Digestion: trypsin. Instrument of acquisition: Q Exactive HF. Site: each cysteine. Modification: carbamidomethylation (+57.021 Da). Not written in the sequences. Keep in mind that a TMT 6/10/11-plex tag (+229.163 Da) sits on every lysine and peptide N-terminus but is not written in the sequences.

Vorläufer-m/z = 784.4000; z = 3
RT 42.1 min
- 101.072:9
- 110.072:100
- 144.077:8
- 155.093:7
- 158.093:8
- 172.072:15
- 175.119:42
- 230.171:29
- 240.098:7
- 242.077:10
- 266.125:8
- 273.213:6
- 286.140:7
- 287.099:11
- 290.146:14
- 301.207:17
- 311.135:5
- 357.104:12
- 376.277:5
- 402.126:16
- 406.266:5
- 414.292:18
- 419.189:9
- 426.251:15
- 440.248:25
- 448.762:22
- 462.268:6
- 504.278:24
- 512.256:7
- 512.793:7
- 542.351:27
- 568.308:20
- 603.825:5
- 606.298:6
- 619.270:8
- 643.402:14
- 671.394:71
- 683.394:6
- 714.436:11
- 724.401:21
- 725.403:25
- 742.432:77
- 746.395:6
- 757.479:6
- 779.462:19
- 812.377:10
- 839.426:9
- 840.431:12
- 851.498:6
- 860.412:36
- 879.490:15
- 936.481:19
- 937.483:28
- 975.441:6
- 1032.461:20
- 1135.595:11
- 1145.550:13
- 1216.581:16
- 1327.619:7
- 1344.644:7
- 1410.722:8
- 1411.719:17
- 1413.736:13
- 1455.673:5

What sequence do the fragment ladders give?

Since the precursor at m/z 784.4000 has charge 3+, its neutral mass is 2350.178 Da.

y series, C-terminal end first, starting from the mass of water plus a proton (19.018):
y1 175.119: +156.101 = R
y2 290.146: +115.027 = D
y3 419.189: +129.043 = E
y5 619.270: +200.081 = possibly A + E (order not shown)
y7 860.412: +241.142 = possibly L/I + Q (order not shown)
y8 975.441: +115.029 = D
y9 1032.461: +57.020 = G
y10 1145.550: +113.089 = L/I
y11 1216.581: +71.031 = A
y12 1344.644: +128.063 = Q
Intact peptide (MH+) less the final y ion: 1006.54 = an unassigned stretch

Stepping through the b ions from the N-terminus, beginning from a proton (1.007):
b1 301.207: +300.200 = A with the terminal +229.16
b2 414.292: +113.085 = L/I
b3 542.351: +128.059 = Q
b4 671.394: +129.043 = E
b5 742.432: +71.038 = A
b6 879.490: +137.058 = H

b 879.490 plus y 1344.644 differs from the neutral mass plus two protons by 128.06 = Q

Result: ALQEAHQQALGD{241.142}{200.081}EDR, incomplete where a mass is shown. L stands for leucine or isoleucine, which have the same mass.

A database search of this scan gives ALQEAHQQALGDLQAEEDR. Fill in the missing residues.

241.142: LQ, 241.143 by calculation
200.081: AE, 200.080 by calculation
Its calculated mass is 2350.172 Da, and the precursor gives 2350.178.

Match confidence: 99%
Marked peaks: 101.072 -> Q immonium, 110.072 -> H immonium, 158.093 -> y1-NH3, 175.119 -> y1, 230.171 -> tag ion, 266.125 -> internal HQ, 273.213 -> a1, 286.140 -> internal LGD, 290.146 -> y2, 301.207 -> b1, 414.292 -> b2, 419.189 -> y3, 440.248 -> b6(2+), 504.278 -> b7(2+), 542.351 -> b3, 568.308 -> b8(2+), 603.825 -> b9(2+), 619.270 -> y5, 643.402 -> a4, 671.394 -> b4, 714.436 -> a5, 725.403 -> b5-NH3, 742.432 -> b5, 746.395 -> b12(2+), 851.498 -> a6, 860.412 -> y7, 879.490 -> b6, 975.441 -> y8, 1032.461 -> y9, 1145.550 -> y10, 1216.581 -> y11, 1327.619 -> y12-NH3, 1344.644 -> y12, 1455.673 -> y13-NH3